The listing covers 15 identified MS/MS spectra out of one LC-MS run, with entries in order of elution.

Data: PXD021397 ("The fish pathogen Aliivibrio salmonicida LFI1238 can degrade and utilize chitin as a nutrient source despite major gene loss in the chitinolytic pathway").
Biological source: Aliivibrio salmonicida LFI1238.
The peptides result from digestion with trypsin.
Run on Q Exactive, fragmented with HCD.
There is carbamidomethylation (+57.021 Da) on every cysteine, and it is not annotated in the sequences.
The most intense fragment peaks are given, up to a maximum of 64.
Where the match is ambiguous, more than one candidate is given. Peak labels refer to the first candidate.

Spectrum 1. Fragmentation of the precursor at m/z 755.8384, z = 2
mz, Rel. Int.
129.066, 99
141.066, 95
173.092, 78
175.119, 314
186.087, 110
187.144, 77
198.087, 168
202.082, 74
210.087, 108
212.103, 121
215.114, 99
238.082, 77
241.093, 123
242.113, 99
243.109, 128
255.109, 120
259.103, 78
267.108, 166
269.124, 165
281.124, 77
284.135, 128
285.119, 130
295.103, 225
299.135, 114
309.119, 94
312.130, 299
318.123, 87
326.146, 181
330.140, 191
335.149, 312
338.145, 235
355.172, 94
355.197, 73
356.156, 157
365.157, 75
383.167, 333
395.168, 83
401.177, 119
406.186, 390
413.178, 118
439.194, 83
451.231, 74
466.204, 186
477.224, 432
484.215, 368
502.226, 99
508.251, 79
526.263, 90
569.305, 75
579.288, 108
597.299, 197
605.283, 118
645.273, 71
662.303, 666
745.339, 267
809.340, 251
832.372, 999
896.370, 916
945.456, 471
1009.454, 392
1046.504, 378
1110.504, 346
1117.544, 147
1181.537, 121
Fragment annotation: y1 at 175.119 | y2 at 335.149 | y3 at 406.186 | y4 at 477.224 | y5 at 605.283 | y6 at 662.303 | y7 at 809.340 | y8 at 896.370 | y9 at 1009.454 | y10 at 1110.504 | y11 at 1181.537 | b2 at 129.066 | b3 at 186.087 | b4 at 243.109 | b5 at 330.140 | b6 at 401.177 | b7 at 502.226 | y2-NH3 at 318.123 | y6-NH3 at 645.273 | y7-CH4SO at 745.339 | y8-CH4SO at 832.372 | y9-CH4SO at 945.456 | y10-CH4SO at 1046.504 | y11-CH4SO at 1117.544 | b5-H2O at 312.130 | b6-H2O at 383.167 | b7-H2O at 484.215 | b8-H2O at 597.299 | a4 at 215.114 | int(AT) at 173.092 | int(GGS) at 202.082 | int(GGGS) at 259.103
Ranked matches: {"AGGGSATLSM[+15.9949]GQAACR": "99%"}
Mass error: -2.8 ppm
Cleavages seen: 14 of 15
From protein: Malate dehydrogenase (mdh, B6EL39)
Taxon: Aliivibrio salmonicida

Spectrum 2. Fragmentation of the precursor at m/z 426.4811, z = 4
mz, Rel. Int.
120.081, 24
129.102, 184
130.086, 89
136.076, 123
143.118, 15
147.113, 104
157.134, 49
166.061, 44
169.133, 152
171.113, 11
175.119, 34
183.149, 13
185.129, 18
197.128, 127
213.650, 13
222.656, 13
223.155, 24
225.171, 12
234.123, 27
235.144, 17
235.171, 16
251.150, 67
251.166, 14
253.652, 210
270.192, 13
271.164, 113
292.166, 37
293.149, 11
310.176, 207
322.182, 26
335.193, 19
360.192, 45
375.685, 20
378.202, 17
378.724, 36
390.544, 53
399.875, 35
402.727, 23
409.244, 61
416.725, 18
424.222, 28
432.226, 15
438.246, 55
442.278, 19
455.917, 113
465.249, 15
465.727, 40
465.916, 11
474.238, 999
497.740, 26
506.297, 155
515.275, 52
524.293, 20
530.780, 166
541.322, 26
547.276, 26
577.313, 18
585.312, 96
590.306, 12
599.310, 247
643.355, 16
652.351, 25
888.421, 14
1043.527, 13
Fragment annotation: y1 at 147.113 | y2 at 310.176 | y3 at 409.244 | y4 at 506.297 | y4++ at 253.652 | y5 at 643.355 | y5++ at 322.182 | y6++ at 378.724 | b2 at 270.192 | b3++ at 213.650 | b4 at 541.322 | b4++ at 271.164 | b5++ at 335.193 | b6++ at 416.725 | b7++ at 474.238 | b8++ at 530.780 | b9++ at 599.310 | b9+++ at 399.875 | b10+++ at 432.226 | b11+++ at 465.249 | y1-H2O at 129.102 | y1-NH3 at 130.086 | y2-H2O at 292.166 | y2-NH3 at 293.149 | b4-NH3 at 524.293 | b5-NH3 at 652.351 | b7-NH3++ at 465.727 | b8-NH3 at 1043.527 | b9-H2O++ at 590.306 | int(PV-CO) at 169.133 | int(PV) at 197.128 | int(IH-CO) at 223.155 | int(IH) at 251.150 | int(PVY) at 360.192 | imm(Y) at 136.076
Ranked matches: {"RLRDQYDIHPVYK": "99%"}
Mass error: +0.1 ppm
Cleavages seen: 11 of 12
From protein: Carbamoyl phosphate synthase large chain (carB, B6END0)
Taxon: Aliivibrio salmonicida

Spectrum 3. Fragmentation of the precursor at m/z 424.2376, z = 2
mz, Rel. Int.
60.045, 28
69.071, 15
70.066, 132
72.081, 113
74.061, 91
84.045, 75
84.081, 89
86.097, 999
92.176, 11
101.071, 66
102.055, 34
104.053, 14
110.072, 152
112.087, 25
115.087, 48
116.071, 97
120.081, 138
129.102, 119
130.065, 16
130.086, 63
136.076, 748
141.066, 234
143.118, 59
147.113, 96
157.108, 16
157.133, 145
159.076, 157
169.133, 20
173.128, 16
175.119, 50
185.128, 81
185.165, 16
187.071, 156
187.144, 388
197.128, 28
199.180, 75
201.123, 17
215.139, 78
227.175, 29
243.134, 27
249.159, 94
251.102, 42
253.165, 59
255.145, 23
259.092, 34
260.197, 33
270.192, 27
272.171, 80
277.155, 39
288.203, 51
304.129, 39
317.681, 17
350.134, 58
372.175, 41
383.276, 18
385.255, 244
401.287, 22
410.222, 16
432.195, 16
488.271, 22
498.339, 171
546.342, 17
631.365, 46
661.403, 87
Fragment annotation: y1 at 116.071 | y2 at 272.171 | y3 at 385.255 | y4 at 498.339 | y5 at 661.403 | b2 at 187.071 | b3 at 350.134 | y2-NH3 at 255.145 | a2 at 159.076 | int(LI-CO) at 199.180 | int(LI) at 227.175 | int(YL-CO) at 249.159 | int(IR) at 270.192 | int(YL) at 277.155 | int(LIR) at 383.276 | int(YLIR) at 546.342 | imm(P) at 70.066 | imm(L/I) at 86.097 | imm(R-NH3) at 112.087 | imm(Y) at 136.076
Ranked matches: {"ADYLIRP": "99%"}
Mass error: +0.8 ppm
Cleavages seen: 5 of 6
From protein: Gamma-glutamyl phosphate reductase (proA, B6EIF2)
Taxon: Aliivibrio salmonicida

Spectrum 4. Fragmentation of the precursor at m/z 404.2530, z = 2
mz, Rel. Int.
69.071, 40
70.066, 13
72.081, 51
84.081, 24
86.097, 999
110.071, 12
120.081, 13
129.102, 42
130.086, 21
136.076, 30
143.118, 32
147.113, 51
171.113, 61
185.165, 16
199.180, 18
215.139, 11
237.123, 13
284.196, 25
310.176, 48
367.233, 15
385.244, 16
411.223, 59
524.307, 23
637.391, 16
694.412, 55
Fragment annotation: y1 at 147.113 | y2 at 310.176 | y3 at 411.223 | y4 at 524.307 | y5 at 637.391 | y6 at 694.412 | b2 at 171.113 | b3 at 284.196 | y1-H2O at 129.102 | y1-NH3 at 130.086 | a2 at 143.118 | int(IT) at 215.139 | int(GLIT) at 385.244 | imm(K-NH3) at 84.081 | imm(L/I) at 86.097 | imm(Y) at 136.076
Ranked matches: {"IGLITYK": "99%"}
Mass error: +1.6 ppm
Cleavages seen: 6 of 6
From protein: Phosphomethylpyrimidine synthase (thiC, B6EGV1)
Taxon: Aliivibrio salmonicida

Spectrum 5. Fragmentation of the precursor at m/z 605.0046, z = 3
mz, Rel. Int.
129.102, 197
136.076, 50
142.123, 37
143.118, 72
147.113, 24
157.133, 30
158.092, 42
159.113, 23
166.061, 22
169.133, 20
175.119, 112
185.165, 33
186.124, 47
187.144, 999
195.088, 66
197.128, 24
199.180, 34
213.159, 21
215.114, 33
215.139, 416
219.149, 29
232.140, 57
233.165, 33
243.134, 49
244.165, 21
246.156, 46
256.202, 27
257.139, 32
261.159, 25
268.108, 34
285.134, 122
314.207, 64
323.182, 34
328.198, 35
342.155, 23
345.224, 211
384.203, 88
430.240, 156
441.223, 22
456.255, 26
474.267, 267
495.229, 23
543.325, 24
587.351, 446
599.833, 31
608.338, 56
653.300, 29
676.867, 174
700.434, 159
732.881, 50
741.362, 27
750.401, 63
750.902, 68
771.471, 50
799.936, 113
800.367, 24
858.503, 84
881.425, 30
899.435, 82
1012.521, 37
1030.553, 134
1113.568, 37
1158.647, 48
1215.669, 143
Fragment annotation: y1 at 175.119 | y2 at 232.140 | y3 at 345.224 | y4 at 474.267 | y5 at 587.351 | y6 at 700.434 | y7 at 771.471 | y8 at 858.503 | y10 at 1030.553 | y11 at 1158.647 | y12 at 1215.669 | y12++ at 608.338 | y13++ at 676.867 | y14++ at 750.401 | y15++ at 799.936 | b2 at 215.139 | b3 at 314.207 | b11 at 1113.568 | y1-NH3 at 158.092 | y2-NH3 at 215.114 | y3-NH3 at 328.198 | y4-H2O at 456.255 | b2-H2O at 197.128 | a2 at 187.144 | int(IV-CO) at 185.165 | int(GK) at 186.124 | int(HG) at 195.088 | int(IV) at 213.159 | int(LE) at 243.134 | int(FH-CO) at 257.139 | int(FH) at 285.134 | int(HGK) at 323.182 | int(FHG) at 342.155 | int(VFH) at 384.203 | int(VFHG) at 441.223 | y14++ isotope at 750.902
Ranked matches: {"TIVFHGKGDSAILELGR": "99%"}
Mass error: +1.4 ppm
Cleavages seen: 14 of 16
From protein: Lipoprotein (VSAL_I0866, B6EHX2)
Taxon: Aliivibrio salmonicida

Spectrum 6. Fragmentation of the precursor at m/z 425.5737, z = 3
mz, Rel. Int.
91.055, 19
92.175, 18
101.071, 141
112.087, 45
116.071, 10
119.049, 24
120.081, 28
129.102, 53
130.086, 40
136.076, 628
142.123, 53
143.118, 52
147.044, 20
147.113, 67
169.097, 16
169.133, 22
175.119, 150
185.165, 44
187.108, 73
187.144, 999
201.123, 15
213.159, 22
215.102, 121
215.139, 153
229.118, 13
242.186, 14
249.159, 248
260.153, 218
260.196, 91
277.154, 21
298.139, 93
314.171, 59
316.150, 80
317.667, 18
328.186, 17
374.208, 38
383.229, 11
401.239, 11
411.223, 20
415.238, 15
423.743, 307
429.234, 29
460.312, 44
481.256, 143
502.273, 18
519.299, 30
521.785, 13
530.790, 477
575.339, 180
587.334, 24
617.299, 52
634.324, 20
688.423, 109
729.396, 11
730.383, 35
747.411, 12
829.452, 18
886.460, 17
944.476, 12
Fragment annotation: y1 at 175.119 | y4 at 519.299 | y4++ at 260.153 | y5 at 634.324 | y5++ at 317.667 | y6 at 747.411 | y6++ at 374.208 | y7++ at 423.743 | y8++ at 481.256 | y9++ at 530.790 | y10++ at 587.334 | b2 at 215.139 | b4 at 429.234 | y3-NH3 at 415.238 | y4-NH3 at 502.273 | y5-NH3 at 617.299 | y6-H2O at 729.396 | y6-NH3 at 730.383 | y7-NH3 at 829.452 | y9-H2O++ at 521.785 | b4-H2O at 411.223 | a2 at 187.144 | a4 at 401.239 | int(IV-CO) at 185.165 | int(VD-CO) at 187.108 | int(LD-CO) at 201.123 | int(IV) at 213.159 | int(VD) at 215.102 | int(LD) at 229.118 | int(LDS-H2O) at 298.139 | int(VDV) at 314.171 | int(LDS) at 316.150 | int(IVD) at 328.186 | imm(R-NH3) at 112.087
Ranked matches: {"TIVDVLDSTRR": "99%"}
Mass error: +0.2 ppm
Cleavages seen: 8 of 10
From protein: Outer membrane protein TolC (tolC, B6ELZ6)
Taxon: Aliivibrio salmonicida

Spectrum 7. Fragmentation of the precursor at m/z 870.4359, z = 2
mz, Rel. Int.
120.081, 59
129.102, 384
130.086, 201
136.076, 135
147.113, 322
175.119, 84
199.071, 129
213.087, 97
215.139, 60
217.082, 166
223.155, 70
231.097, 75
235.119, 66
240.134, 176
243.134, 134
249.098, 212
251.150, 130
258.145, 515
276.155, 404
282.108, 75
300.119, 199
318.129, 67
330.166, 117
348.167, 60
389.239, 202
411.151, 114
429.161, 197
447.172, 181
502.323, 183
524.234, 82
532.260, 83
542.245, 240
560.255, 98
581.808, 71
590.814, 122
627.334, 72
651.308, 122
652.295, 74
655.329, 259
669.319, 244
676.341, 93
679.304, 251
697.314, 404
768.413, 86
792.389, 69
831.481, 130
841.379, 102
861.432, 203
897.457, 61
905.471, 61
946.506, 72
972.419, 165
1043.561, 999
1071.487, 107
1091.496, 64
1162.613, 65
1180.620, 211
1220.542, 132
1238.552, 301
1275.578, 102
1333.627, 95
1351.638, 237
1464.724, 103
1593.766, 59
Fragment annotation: y1 at 147.113 | y2 at 276.155 | y3 at 389.239 | y4 at 502.323 | y7 at 831.481 | y8 at 946.506 | y9 at 1043.561 | y10 at 1180.620 | y10++ at 590.814 | b2 at 231.097 | b3 at 318.129 | b4 at 447.172 | b5 at 560.255 | b6 at 697.314 | b11 at 1238.552 | b12 at 1351.638 | b13 at 1464.724 | b14 at 1593.766 | y1-H2O at 129.102 | y1-NH3 at 130.086 | y2-H2O at 258.145 | y10-H2O at 1162.613 | y10-H2O++ at 581.808 | b2-H2O at 213.087 | b3-H2O at 300.119 | b4-H2O at 429.161 | b5-H2O at 542.245 | b6-H2O at 679.304 | b10-H2O at 1091.496 | b11-H2O at 1220.542 | b12-H2O at 1333.627 | a5 at 532.260 | a6 at 669.319 | precursor-H2O++ at 861.432 | int(SE-H2O) at 199.071 | int(EL-CO) at 215.139 | int(SE) at 217.082 | int(LH-CO) at 223.155 | int(HP) at 235.119 | int(EL) at 243.134 | int(LH) at 251.150 | int(SEL) at 330.166 | int(PDSLEL) at 655.329
Ranked matches: {"ETSELHPDSLELIEK": "99%"}
Mass error: -3.0 ppm
Cleavages seen: 11 of 14
From protein: Isoleucine--tRNA ligase (ileS, B6EMY6)
Taxon: Aliivibrio salmonicida

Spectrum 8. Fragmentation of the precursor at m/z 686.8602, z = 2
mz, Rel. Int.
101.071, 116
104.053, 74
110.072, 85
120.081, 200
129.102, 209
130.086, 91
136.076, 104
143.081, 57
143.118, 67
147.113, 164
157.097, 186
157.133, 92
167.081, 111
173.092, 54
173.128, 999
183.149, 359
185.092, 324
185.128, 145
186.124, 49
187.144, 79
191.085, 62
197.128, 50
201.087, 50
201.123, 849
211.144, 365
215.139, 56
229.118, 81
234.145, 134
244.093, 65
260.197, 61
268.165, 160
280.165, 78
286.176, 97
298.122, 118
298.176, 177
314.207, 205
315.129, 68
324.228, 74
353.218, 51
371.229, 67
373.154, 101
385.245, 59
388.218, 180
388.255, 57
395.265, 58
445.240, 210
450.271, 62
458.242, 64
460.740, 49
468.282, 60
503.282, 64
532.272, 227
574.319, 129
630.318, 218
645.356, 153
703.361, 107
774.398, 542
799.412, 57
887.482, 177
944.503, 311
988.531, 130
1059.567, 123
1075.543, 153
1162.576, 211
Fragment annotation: y1 at 147.113 | y2 at 234.145 | y4 at 388.218 | y5 at 445.240 | y6 at 532.272 | y7 at 645.356 | y8 at 774.398 | y9 at 887.482 | y10 at 944.503 | y11 at 1075.543 | y12 at 1162.576 | y13++ at 630.318 | b2 at 211.144 | b3 at 298.176 | y1-H2O at 129.102 | y1-NH3 at 130.086 | b3-H2O at 280.165 | a2 at 183.149 | int(PSMG) at 373.154 | imm(M) at 104.053
Ranked matches: {"LPSMGIELSGPGSK": "99%"}
Mass error: -0.7 ppm
Cleavages seen: 12 of 13
From protein: Stringent starvation protein A (sspA, B6ELJ0)
Taxon: Aliivibrio salmonicida
Likely also present: TVIATLAEADQIK, charge 2, m/z 686.89; its peaks: b2 at 201.123 | y2 at 260.197 | b3 at 314.207 | b4 at 385.245 | y3 at 388.255 | y4 at 503.282 | y5 at 574.319 | y6 at 703.361 | y9 at 988.531 | y10 at 1059.567

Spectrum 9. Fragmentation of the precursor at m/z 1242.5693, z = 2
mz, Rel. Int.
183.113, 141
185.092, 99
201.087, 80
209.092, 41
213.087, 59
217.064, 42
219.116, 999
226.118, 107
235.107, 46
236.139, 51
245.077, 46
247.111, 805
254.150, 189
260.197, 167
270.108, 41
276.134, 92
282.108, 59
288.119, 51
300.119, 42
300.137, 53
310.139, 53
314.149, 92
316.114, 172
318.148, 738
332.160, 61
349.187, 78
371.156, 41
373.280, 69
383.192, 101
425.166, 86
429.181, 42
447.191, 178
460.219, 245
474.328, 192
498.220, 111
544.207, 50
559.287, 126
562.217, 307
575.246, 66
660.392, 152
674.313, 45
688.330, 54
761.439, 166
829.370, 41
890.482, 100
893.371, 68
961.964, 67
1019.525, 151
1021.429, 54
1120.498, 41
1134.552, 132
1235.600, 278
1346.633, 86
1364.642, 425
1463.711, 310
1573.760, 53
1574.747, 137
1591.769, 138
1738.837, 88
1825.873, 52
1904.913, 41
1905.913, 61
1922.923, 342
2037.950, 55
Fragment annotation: y2 at 260.197 | y3 at 373.280 | y4 at 474.328 | y6 at 660.392 | y7 at 761.439 | y8 at 890.482 | y9 at 1019.525 | y10 at 1134.552 | y11 at 1235.600 | y12 at 1364.642 | y13 at 1463.711 | y14 at 1591.769 | y15 at 1738.837 | y16 at 1825.873 | y17 at 1922.923 | y17++ at 961.964 | y18 at 2037.950 | b2 at 247.111 | b3 at 318.148 | b4 at 447.191 | b5 at 562.217 | b8 at 893.371 | b9 at 1021.429 | b10 at 1120.498 | y12-H2O at 1346.633 | y12-NH3++ at 674.313 | y14-H2O at 1573.760 | y14-NH3 at 1574.747 | y17-H2O at 1904.913 | b2-CH4SO at 183.113 | b3-CH4SO at 254.150 | b3-H2O at 300.137 | b4-CH4SO at 383.192 | b4-H2O at 429.181 | b5-CH4SO at 498.220 | b5-H2O at 544.207 | b8-CH4SO at 829.370 | a2 at 219.116 | int(PS) at 185.092 | int(AE) at 201.087 | int(DP) at 213.087 | int(SF) at 235.107 | int(ED) at 245.077 | int(ETG-H2O) at 270.108 | int(FQ) at 276.134 | int(DPS-H2O) at 282.108 | int(ETG) at 288.119 | int(DPS) at 300.119 | int(PSF-H2O) at 314.149 | int(AED) at 316.114 | int(PSF) at 332.160 | int(PSFQ) at 460.219 | int(PSFQV) at 559.287 | int(PSFQVE) at 688.330 | y17-H2O isotope at 1905.913
Ranked matches: {"M[+15.9949]VAEDPSFQVETDEETGETILK": "99%"}
Mass error: -0.8 ppm
Cleavages seen: 18 of 21
From protein: Elongation factor G (fusA, B6ENH1)
Taxon: Aliivibrio salmonicida

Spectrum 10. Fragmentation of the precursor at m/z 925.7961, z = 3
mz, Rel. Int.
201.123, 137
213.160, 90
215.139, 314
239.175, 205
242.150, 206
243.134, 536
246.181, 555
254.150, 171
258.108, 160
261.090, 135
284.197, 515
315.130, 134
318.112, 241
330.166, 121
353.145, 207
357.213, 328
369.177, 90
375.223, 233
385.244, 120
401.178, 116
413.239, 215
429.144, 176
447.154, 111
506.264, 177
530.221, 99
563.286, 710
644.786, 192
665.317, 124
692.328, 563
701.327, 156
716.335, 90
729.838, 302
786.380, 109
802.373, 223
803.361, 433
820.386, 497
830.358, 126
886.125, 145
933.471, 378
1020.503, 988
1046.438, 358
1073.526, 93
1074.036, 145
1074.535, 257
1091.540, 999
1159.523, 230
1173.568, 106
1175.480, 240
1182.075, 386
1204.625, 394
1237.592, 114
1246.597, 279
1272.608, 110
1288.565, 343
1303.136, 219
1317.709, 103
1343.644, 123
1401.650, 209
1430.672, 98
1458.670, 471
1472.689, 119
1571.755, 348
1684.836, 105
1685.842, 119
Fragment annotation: y2 at 246.181 | y3 at 375.223 | y4 at 506.264 | y5 at 563.286 | y6 at 692.328 | y7 at 820.386 | y8 at 933.471 | y9 at 1020.503 | y10 at 1091.540 | y11 at 1204.625 | y12 at 1317.709 | y19++ at 1074.036 | y21++ at 1182.075 | y22++ at 1246.597 | y23++ at 1303.136 | b3 at 284.197 | b4 at 413.239 | b12++ at 665.317 | b13 at 1458.670 | b13++ at 729.838 | b14 at 1571.755 | b14++ at 786.380 | b15 at 1684.836 | y3-H2O at 357.213 | y7-H2O at 802.373 | y7-NH3 at 803.361 | y10-H2O at 1073.526 | y21-NH3++ at 1173.568 | y22-H2O++ at 1237.592 | a4 at 385.244 | a13 at 1430.672 | int(SL) at 201.123 | int(VI) at 213.160 | int(IE-CO) at 215.139 | int(LQ) at 242.150 | int(IE) at 243.134 | int(QE) at 258.108 | int(ME) at 261.090 | int(QEG) at 315.130 | int(EGM) at 318.112 | int(IES) at 330.166 | int(ERD) at 401.178 | int(EGME) at 447.154 | int(ERDE) at 530.221 | y19++ isotope at 1074.535 | b15 isotope at 1685.842
Ranked matches: {"AVIESENSVERDELLASLQEGMEVK": "99%"}
Mass error: +0.7 ppm
Cleavages seen: 16 of 24
From protein: 30S ribosomal protein S1 (rpsA, B6EIY0)
Taxon: Aliivibrio salmonicida

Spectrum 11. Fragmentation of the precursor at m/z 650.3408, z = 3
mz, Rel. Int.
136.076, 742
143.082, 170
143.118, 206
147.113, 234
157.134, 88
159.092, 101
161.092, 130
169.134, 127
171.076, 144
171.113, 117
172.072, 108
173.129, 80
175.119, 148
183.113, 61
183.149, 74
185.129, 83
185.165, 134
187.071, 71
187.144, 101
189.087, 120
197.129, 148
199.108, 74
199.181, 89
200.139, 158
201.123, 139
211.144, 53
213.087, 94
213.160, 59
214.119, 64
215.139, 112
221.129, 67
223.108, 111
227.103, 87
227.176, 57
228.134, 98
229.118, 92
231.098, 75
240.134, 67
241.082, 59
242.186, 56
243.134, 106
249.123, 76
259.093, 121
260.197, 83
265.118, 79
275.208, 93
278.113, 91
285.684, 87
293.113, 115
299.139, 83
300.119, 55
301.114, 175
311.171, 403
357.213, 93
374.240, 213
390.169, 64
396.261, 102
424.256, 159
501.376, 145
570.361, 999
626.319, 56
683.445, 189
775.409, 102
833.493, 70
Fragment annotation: y1 at 147.113 | y2 at 260.197 | y3 at 374.240 | y5 at 570.361 | y5++ at 285.684 | y6 at 683.445 | b2 at 172.072 | b3 at 301.114 | y2-H2O at 242.186 | y3-NH3 at 357.213 | int(PVN) at 311.171 | int(LEM[+15.9949]) at 390.169 | int(IPVN) at 424.256 | imm(Y) at 136.076
Ranked matches: {"NGELEM[+15.9949]VSYNLIPVNLK": "90%"}
Mass error: +1.5 ppm
Cleavages seen: 7 of 16
From protein: 5'-nucleotidase (nutA, B6EHI5)
Taxon: Aliivibrio salmonicida

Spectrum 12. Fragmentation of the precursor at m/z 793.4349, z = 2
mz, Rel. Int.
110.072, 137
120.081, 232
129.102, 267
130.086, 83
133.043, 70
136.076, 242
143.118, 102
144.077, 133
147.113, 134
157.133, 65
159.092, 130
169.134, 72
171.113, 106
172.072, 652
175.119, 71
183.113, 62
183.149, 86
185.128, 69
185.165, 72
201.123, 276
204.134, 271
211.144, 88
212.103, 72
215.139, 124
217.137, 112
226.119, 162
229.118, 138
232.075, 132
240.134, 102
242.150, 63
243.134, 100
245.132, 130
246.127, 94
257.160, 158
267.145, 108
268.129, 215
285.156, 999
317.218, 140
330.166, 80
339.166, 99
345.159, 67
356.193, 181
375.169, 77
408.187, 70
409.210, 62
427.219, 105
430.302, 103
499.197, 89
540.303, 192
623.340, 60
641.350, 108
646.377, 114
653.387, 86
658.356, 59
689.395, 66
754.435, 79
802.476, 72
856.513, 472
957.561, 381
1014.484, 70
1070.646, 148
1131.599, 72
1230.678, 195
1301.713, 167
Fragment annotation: y1 at 147.113 | y2 at 204.134 | y3 at 317.218 | y4 at 430.302 | y6 at 646.377 | y8 at 856.513 | y9 at 957.561 | y10 at 1070.646 | y11 at 1230.678 | y12 at 1301.713 | b2 at 172.072 | b3 at 285.156 | b4 at 356.193 | y1-H2O at 129.102 | y1-NH3 at 130.086 | b3-H2O at 267.145 | b3-NH3 at 268.129 | b4-NH3 at 339.166 | b5-NH3 at 499.197 | a2 at 144.077 | a3 at 257.160 | int(GL-CO) at 143.118 | int(LA-CO) at 157.133 | int(GL) at 171.113 | int(LS-H2O) at 183.113 | int(PL-CO) at 183.149 | int(LA) at 185.128 | int(LS) at 201.123 | int(PL) at 211.144 | int(IT) at 215.139 | int(AC) at 232.075 | int(GLA) at 242.150 | int(EL) at 243.134 | int(LSE) at 330.166 | int(LAC) at 345.159 | int(CIT) at 375.169 | int(PLSE) at 427.219 | int(PLSEL) at 540.303 | int(PLSELI) at 653.387 | imm(C(cam)) at 133.043
Ranked matches: {"NGLACITPLSELIGK": "99%"}
Mass error: +0.5 ppm
Cleavages seen: 11 of 14
From protein: Succinate dehydrogenase iron-sulfur subunit (sdhB, B6EHV3)
Taxon: Aliivibrio salmonicida

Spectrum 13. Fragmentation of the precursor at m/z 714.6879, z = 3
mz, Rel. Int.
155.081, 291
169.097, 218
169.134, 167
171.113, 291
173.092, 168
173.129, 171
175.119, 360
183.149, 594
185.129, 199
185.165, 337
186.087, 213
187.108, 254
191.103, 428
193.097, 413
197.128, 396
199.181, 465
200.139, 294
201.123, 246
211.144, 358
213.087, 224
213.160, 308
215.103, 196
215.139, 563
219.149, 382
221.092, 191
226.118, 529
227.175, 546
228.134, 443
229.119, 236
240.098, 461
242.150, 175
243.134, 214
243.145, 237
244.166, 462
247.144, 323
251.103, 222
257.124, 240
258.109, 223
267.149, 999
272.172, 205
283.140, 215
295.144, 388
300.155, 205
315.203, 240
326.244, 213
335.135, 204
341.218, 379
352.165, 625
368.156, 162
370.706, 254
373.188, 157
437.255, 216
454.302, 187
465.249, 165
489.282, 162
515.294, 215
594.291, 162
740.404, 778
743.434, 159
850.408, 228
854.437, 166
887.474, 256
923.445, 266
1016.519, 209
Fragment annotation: y2 at 191.103 | y8 at 923.445 | b2 at 295.144 | b3 at 352.165 | b4 at 465.249 | b5 at 594.291 | b7 at 850.408 | y2-H2O at 173.092 | a2 at 267.149 | a4 at 437.255
Ranked matches: {"FFGLEQQLNAAFNKVDETA": "90%"}
Mass error: -0.5 ppm
Cleavages seen: 7 of 18
From protein: Type II/IV secretion system protein, ATP binding domain (tadA, B6EQZ6)
Taxon: Aliivibrio salmonicida

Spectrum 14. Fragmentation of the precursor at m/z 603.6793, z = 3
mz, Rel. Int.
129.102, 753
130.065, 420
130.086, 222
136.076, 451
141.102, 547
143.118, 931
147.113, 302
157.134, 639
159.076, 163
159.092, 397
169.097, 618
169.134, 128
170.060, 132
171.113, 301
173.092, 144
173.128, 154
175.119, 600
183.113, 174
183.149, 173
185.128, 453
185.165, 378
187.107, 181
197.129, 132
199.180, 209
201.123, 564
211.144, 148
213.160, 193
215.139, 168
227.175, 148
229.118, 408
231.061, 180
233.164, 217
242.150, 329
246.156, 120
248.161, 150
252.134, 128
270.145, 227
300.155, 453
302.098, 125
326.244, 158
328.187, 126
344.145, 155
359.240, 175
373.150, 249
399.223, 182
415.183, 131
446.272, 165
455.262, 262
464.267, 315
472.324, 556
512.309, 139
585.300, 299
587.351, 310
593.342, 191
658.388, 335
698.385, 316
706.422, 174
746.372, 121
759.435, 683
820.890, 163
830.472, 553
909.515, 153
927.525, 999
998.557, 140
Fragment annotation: y1 at 175.119 | y2 at 246.156 | y3 at 359.240 | y4 at 472.324 | y5 at 587.351 | y6 at 658.388 | y7 at 759.435 | y8 at 830.472 | y9 at 927.525 | y9++ at 464.267 | y10 at 998.557 | b3 at 373.150 | b5 at 585.300 | b6 at 698.385 | y9-H2O at 909.515 | y9-H2O++ at 455.262 | int(PAT-H2O) at 252.134 | int(PAT) at 270.145 | int(ADI) at 300.155 | int(IVL) at 326.244 | int(DIV) at 328.187 | int(ADIV) at 399.223 | imm(W) at 159.092
Ranked matches: {"WADIVLLAPATADLIAR": "99%"}
Mass error: -2.0 ppm
Cleavages seen: 13 of 16
From protein: Coenzyme A biosynthesis bifunctional protein CoaBC (coaBC, B6EPP4)
Taxon: Aliivibrio salmonicida

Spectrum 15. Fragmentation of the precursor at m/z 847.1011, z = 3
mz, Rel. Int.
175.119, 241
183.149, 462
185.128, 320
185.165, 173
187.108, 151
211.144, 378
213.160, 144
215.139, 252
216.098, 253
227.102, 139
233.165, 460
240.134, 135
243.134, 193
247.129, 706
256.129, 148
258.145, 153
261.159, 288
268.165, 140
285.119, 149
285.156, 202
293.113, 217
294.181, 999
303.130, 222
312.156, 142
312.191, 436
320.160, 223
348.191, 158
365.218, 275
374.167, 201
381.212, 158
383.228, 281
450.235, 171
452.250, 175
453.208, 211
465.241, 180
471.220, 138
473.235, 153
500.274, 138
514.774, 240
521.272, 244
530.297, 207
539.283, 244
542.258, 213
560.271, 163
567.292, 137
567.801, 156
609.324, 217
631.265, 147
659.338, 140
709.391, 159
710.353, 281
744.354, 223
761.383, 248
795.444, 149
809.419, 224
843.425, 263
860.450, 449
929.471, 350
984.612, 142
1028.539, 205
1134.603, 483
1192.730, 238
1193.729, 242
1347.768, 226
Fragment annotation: y2 at 247.129 | b2 at 185.128 | b3 at 348.191 | b7 at 761.383 | b8 at 860.450 | b6-NH3 at 631.265 | b7-NH3 at 744.354 | b8-NH3 at 843.425 | b9-H2O at 929.471 | b10-H2O at 1028.539 | int(VAS-H2O) at 240.134 | int(VAS) at 258.145 | int(SSQ-H2O) at 285.119 | int(NGL) at 285.156 | int(PLT-H2O) at 294.181 | int(SSQ) at 303.130 | int(PLT) at 312.191 | int(TAF) at 320.160 | int(SSQA) at 374.167 | int(PLTA) at 383.228 | int(PLTAF) at 530.297
Ranked matches: {"LAYENGLVSVSSQAVASSPLTAFLD": "90%"}
Mass error: -1.5 ppm
Cleavages seen: 5 of 24
From protein: Thiazole synthase (thiG, B6EGV5)
Taxon: Aliivibrio salmonicida